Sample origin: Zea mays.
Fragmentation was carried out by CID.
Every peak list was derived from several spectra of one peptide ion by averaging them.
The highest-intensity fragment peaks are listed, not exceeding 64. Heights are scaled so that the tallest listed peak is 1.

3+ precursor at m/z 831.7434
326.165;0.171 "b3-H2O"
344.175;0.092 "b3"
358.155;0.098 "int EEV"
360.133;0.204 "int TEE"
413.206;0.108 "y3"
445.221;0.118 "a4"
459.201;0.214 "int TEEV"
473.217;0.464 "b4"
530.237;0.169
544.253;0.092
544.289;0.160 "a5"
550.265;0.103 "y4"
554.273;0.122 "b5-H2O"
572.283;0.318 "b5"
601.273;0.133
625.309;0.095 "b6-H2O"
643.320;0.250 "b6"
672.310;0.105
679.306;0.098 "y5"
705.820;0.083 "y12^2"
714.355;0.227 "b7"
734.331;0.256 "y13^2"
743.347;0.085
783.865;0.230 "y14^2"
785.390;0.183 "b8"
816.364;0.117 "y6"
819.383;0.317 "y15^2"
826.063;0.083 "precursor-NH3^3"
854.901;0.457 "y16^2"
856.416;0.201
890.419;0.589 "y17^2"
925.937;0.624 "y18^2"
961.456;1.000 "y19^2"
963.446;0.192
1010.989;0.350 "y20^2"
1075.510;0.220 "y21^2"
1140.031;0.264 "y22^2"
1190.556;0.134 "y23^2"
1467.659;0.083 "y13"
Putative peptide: ITEEVAAAAAVGAGGYVFHEHHEK
Assignment confidence: 99%
Chemical formula: C111H165N31O35
Theoretical neutral mass: 2492.2084 Da
Bond coverage: 16 of 23
Residues whose order the peaks leave open: A13-F18, H22-K24